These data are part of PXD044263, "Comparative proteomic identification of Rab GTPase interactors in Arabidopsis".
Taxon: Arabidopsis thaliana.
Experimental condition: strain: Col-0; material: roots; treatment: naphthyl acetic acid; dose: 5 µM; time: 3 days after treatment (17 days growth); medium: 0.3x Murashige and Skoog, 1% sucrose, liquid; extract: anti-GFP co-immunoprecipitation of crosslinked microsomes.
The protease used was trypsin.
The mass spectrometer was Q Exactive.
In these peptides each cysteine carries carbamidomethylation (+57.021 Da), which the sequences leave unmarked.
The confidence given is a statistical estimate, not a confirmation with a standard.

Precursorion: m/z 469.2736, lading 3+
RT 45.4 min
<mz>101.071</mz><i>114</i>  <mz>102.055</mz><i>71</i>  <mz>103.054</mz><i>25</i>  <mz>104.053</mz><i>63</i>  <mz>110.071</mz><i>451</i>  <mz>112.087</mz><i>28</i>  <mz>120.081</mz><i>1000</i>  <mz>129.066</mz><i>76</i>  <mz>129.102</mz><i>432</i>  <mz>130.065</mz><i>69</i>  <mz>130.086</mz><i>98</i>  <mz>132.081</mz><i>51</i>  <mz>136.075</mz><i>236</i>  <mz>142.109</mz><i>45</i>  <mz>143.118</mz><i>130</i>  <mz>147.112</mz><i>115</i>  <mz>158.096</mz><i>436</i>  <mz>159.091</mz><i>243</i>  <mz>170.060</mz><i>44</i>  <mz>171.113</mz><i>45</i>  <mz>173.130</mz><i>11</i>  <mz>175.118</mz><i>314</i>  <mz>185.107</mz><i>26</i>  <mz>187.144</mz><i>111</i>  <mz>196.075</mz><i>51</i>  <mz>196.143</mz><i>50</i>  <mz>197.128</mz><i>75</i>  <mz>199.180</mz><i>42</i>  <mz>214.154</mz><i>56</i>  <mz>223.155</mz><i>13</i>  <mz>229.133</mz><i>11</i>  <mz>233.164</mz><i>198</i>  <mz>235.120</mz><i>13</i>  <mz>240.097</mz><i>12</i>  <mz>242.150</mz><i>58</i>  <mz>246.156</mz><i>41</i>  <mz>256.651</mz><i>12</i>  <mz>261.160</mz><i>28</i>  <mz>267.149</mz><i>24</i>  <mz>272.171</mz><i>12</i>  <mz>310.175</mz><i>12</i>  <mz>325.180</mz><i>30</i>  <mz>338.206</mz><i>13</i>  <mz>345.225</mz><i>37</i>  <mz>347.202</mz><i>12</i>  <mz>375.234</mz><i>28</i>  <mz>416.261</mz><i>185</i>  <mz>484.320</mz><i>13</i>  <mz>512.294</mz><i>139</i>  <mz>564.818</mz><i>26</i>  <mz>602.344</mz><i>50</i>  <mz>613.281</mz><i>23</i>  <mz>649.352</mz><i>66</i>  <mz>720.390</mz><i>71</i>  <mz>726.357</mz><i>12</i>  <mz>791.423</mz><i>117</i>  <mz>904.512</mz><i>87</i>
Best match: FIQLLAAHHLSR
ID confidence: very strong, 99%
Formula: C65H104N20O15
Precursor error: -0.0 ppm
Bonds covered: 8 of 11
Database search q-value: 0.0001
Measured neutral mass: 1404.799 Da
Ion assignments:
y1	175.12
y3	375.23
y4	512.29
y4++	256.65
y5	649.35
y5++	325.18
y6	720.39
y7	791.42
y8	904.51
b2	261.16
y10-NH3++	564.82
a2	233.16
int IQ-CO	214.15
int IQ	242.15
imm(Q)	101.07
imm(H)	110.07
imm(R-NH3)	112.09
imm(F)	120.08